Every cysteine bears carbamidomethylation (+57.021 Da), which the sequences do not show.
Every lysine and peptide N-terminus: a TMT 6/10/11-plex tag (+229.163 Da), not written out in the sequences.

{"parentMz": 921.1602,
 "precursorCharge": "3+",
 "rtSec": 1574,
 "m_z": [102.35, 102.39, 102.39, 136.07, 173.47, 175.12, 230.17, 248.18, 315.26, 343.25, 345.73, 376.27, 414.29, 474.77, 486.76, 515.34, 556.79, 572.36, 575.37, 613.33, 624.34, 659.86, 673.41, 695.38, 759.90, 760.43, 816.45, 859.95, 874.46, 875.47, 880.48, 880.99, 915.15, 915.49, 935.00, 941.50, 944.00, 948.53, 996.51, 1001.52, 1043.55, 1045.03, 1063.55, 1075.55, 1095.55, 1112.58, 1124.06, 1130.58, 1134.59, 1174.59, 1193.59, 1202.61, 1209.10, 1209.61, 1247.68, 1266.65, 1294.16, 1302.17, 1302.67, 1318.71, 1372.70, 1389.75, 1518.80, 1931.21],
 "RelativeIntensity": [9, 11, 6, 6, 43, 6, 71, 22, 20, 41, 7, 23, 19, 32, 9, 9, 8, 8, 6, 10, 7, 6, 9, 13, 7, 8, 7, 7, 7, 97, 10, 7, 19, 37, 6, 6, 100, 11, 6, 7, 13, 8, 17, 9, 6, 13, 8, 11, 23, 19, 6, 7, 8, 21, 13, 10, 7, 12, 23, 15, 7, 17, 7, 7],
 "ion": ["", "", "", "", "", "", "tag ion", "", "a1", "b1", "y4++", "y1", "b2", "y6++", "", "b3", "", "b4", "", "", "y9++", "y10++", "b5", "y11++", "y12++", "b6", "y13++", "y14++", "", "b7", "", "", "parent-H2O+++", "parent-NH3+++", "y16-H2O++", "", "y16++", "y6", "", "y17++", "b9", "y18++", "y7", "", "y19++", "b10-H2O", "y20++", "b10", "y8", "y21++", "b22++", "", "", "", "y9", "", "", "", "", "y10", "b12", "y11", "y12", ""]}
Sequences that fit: {"LATGTSDPASLEAALADEEASRK": "high, 99%"}
Theoretical neutral mass: 2760.4547 Da
Precursor mass error: +1.5 ppm
Matched intensity: 73%
Cleavages seen: 18 of 22
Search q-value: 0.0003
Organism: Chaetomium thermophilum
Neutral mass: 2760.459 Da
Order not fixed by the main ion series: P8-A9, A20-R22

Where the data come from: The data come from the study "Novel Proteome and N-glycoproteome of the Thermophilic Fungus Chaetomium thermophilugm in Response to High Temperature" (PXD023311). The analysed material came from Thermochaetoides thermophila. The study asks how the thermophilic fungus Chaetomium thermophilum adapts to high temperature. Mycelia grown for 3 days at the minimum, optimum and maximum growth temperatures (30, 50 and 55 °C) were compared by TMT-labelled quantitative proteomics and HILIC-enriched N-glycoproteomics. The proteins underwent trypsin digestion. For these measurements the instrument was Q Exactive Plus and fragmentation was done by HCD.